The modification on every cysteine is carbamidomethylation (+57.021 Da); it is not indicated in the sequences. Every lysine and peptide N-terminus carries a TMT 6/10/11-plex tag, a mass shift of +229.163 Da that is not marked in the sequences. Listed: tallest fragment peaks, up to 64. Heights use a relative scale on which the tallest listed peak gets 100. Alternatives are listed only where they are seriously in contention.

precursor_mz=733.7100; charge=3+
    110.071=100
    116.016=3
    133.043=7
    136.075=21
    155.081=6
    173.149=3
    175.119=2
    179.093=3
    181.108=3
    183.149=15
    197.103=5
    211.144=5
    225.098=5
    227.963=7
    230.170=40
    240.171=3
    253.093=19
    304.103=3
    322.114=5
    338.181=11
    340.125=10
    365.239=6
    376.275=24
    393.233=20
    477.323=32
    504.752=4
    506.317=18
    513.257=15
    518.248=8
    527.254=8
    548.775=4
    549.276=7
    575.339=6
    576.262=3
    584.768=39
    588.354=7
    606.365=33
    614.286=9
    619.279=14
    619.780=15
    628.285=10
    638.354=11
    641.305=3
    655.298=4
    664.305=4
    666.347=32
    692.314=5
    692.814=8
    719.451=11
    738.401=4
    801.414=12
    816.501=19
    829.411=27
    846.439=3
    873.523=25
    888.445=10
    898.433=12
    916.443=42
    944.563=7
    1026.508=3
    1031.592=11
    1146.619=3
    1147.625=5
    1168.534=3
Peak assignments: y1 376.275; y2 477.323; y3 606.365; y4 719.451; y5 816.501; y6 873.523; y7 944.563; y8 1031.592; y9 1146.619; b1 393.233; b2 506.317; b3 666.347; b4 829.411; b5 916.443; b6²⁺ 527.254; b7 1168.534; b7²⁺ 584.768; b8²⁺ 628.285; b10²⁺ 692.314; y3-H2O 588.354; b5-H2O 898.433; b6-H2O²⁺ 518.248; b8-H2O²⁺ 619.279; a1 365.239; a3 638.354; a4 801.414; a5 888.445; internal GP 155.081; internal PI-CO 183.149; internal SH-CO 197.103; internal PI 211.144; internal SH 225.098; internal HD 253.093; internal SHD-H2O 322.114; internal SHD 340.125; H immonium 110.071; C(cam) immonium 133.043; Y immonium 136.075; intact tag 230.170; b8-H2O²⁺+i 619.780; b10²⁺+i 692.814
Best match: YLCYSHDSAGPIETK
Chance of being right: 0.99
Mods: only the fixed ones; Calculated mass: 2198.1084 Da; Mass error: -0.1 ppm; Protein: Myosin heavy chain 95F (jar, Q01989); Neutral mass: 2198.108 Da; Order not shown by the fragments: none

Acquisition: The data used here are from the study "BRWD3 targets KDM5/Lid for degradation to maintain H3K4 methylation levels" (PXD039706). Sample: Drosophila melanogaster. The sample: material: embryos; time: 18-24 h after egg laying; extract: anti-HA immunoprecipitation; mixed conditions: BRWD3-HA IP and Oregon-R control IP, 3 replicates each. Digestion: trypsin. The measurements used Orbitrap Fusion as the mass spectrometer and HCD for fragmentation.